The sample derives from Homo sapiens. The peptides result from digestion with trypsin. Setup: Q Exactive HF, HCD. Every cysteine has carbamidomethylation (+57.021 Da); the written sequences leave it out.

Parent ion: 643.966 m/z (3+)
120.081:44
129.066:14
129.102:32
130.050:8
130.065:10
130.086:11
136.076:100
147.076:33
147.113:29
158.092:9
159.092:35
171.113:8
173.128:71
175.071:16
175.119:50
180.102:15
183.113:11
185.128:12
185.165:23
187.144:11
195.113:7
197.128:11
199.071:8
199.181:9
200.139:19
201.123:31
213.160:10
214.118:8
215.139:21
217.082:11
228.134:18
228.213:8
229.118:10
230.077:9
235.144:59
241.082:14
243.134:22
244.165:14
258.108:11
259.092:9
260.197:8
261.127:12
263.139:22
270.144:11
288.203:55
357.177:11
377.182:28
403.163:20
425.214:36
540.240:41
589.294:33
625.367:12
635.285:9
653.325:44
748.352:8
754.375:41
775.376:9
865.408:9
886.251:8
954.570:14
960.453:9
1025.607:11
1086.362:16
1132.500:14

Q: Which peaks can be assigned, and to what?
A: 175.12 [y1 +R], 425.21 [y3 +SY], 540.24 [y4 +D], 653.33 [y5 +L], 754.38 [y6 +T], 263.14 [b2 +YV], 377.18 [b3 +N], 748.35 [b6 +LEE], 158.09 [y1-17], 865.41 [y7-17], 235.14 [a2], 357.18 [internal NLE], 136.08 [imm. Y]

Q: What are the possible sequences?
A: YVNLEEADNQTLDSYR
Chance of being right: 99%
Alternatives: none